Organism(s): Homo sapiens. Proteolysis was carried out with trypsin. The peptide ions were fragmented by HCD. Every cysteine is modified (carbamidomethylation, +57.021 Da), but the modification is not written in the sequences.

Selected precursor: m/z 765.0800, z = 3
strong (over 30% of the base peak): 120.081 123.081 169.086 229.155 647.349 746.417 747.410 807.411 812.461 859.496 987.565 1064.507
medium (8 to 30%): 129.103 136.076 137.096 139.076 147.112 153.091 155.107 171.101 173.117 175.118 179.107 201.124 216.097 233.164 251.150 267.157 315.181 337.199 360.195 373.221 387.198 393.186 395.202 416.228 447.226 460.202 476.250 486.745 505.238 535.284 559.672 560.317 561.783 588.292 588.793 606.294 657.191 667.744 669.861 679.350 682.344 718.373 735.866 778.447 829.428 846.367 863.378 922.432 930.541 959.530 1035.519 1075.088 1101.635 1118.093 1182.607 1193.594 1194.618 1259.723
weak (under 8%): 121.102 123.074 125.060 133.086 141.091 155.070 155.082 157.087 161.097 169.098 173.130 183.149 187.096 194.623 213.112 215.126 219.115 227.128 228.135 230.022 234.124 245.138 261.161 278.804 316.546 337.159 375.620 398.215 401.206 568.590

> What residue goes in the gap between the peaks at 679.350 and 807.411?
Difference 128.061, in line with glutamine (Q) (residue mass 128.059).

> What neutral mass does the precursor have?
Take the m/z, subtract 1.00728, multiply what remains by 3, and you get 2292.218 Da.

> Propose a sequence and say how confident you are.
LHGSVGGAQN[Deamidated]LSALGALVSLSNAR
Estimated probability: 98%

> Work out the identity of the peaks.
y1 = 175.118 | b2 = 251.150 | y3 = 360.195 | b4 = 395.202 | y4 = 447.226 | y5 = 560.317 | b12^2 = 561.783 | b13-H2O^2 = 588.292 | b13-NH3^2 = 588.793 | y6 = 647.349 | b8 = 679.350 | b15^2 = 682.344 | y7 = 746.417 | b9 = 807.411 | y8 = 859.496 | b10 = 922.432 | y9 = 930.541 | y10 = 987.565 | b11 = 1035.519 | b13 = 1193.594